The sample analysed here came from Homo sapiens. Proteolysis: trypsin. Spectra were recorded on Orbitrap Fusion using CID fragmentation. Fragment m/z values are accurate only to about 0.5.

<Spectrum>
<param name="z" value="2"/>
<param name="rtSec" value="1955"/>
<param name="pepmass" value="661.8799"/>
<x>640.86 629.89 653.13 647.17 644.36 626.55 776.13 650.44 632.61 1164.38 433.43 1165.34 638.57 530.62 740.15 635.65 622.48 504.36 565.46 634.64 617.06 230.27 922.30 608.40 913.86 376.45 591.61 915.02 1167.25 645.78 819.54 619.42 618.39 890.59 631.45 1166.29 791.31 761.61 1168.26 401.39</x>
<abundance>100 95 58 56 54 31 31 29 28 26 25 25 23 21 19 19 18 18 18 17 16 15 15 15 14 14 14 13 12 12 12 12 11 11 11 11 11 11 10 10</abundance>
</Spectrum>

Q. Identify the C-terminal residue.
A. That is lysine (K).

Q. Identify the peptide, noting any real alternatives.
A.
1) [+229.1629]-GGGMSSLAGK[+229.1629] [99%]

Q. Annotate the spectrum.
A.
b3 401.39
y2 433.43
y3 504.36
b5 619.42
p-18^2 653.13
y6 791.31
b7 819.54
b8 890.59
y7 922.30

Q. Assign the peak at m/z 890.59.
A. You are looking at b8 at m/z 890.59, which corresponds to the first 8 residues (GGGMSSLA), charge 1+.

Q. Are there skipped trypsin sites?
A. Count: 0.

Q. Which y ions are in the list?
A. y2, y3, y6 and y7.